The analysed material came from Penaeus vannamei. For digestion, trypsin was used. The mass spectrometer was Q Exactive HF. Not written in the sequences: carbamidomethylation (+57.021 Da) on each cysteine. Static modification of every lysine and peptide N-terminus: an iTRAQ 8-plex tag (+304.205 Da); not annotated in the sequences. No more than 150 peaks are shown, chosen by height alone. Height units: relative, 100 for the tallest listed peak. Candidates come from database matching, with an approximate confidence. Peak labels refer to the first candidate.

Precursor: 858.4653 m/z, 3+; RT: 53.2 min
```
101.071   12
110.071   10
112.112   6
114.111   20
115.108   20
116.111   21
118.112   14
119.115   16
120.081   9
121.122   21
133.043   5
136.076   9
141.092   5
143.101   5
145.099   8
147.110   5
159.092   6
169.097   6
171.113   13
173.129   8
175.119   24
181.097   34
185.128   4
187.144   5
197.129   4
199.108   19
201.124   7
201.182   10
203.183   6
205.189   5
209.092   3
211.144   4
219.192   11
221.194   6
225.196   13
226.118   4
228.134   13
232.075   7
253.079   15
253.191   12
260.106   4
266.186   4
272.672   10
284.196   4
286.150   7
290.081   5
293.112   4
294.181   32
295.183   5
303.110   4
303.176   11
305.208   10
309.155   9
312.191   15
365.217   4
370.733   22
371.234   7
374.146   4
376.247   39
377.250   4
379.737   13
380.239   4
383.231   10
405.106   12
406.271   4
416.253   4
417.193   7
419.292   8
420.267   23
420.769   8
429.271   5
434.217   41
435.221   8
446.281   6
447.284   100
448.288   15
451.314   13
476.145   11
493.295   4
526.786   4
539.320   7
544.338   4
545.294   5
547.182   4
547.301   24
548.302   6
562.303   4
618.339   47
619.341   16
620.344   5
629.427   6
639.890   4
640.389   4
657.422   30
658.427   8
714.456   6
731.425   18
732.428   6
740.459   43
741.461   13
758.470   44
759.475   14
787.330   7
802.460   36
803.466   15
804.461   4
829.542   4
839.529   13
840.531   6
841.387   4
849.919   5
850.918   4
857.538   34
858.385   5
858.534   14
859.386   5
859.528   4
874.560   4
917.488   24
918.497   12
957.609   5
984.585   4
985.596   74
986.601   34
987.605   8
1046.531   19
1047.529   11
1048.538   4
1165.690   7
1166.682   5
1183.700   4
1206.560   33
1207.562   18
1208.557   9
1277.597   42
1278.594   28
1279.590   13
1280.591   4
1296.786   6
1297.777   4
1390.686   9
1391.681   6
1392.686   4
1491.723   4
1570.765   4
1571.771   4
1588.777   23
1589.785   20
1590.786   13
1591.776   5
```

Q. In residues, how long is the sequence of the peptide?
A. It contains 21 residues.

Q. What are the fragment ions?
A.
101.071	immonium Q
114.111	reporter ion
115.108	reporter ion
116.111	reporter ion
118.112	reporter ion
119.115	reporter ion
121.122	reporter ion
133.043	immonium C(cam)
169.097	internal AP
171.113	internal PT-CO
173.129	internal TV-CO
175.119	y1
181.097	internal PT-H2O
185.128	internal IA
199.108	internal PT
201.124	internal TV
211.144	internal PL
226.118	internal QP
228.134	internal VQ
232.075	internal AC
260.106	internal MQ
286.150	y2-NH3
290.081	internal CE
294.181	internal PLT-H2O
295.183	internal PLT-H2O M+1
303.176	y2
312.191	internal PLT
376.247	b1
377.250	b1 M+1
383.231	internal APLT
405.106	internal CED
417.193	y3-NH3
419.292	a2
429.271	b2-H2O
434.217	y3
435.221	y3 M+1
447.284	b2
448.288	b2 M+1
476.145	internal ACED
539.320	internal PLTVQ
544.338	b3
547.301	y4
548.302	y4 M+1
618.339	y5
619.341	y5 M+1
620.344	y5 M+2
629.427	a4
657.422	b4
658.427	b4 M+1
731.425	y6
732.428	y6 M+1
740.459	b5-H2O
741.461	b5-H2O M+1
758.470	b5
759.475	b5 M+1
802.460	y7
803.466	y7 M+1
839.529	b6-H2O
840.531	b6-H2O M+1
849.919	y15-H2O++
917.488	y8
918.497	y8 M+1
985.596	b7
986.601	b7 M+1
987.605	b7 M+2
1046.531	y9
1047.529	y9 M+1
1048.538	y9 M+2
1165.690	b9-H2O
1183.700	b9
1206.560	y10
1207.562	y10 M+1
1208.557	y10 M+2
1277.597	y11
1278.594	y11 M+1
1279.590	y11 M+2
1280.591	y11 M+3
1296.786	b10
1390.686	y12
1391.681	y12 M+1
1392.686	y12 M+2
1491.723	y13
1570.765	y14-H2O
1571.771	y14-H2O M+1
1588.777	y14
1589.785	y14 M+1
1590.786	y14 M+2
1591.776	y14 M+3

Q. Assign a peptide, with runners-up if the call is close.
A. {"AAPLTVQPTIACEDAIAIMQR": 0.99}